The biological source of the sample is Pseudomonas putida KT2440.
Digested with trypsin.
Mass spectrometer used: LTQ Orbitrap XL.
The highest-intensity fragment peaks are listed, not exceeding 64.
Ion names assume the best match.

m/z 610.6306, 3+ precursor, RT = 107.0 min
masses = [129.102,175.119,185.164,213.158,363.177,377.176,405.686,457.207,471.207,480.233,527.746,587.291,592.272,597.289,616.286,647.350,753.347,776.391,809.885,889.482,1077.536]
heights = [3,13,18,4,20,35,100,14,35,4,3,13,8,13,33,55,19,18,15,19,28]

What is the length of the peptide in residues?
15 residues long.

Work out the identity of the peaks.
y1 +R (175.119) | y5 (647.350) | y6 +E (776.391) | y7 +I (889.482) | y9 +GM (1077.536) | b5 (616.286) | b6 +H (753.347) | b6(2+) (377.176) | b7(2+) +G (405.686) | b8(2+) +M (471.207) | b9(2+) +I (527.746) | b10(2+) +E (592.272)

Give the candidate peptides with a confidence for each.
RMAQEHGMIEPFVER
Confidence in the match: very high, 99%

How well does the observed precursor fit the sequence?
The calculated m/z is 610.6310, so the error is -0.7 ppm.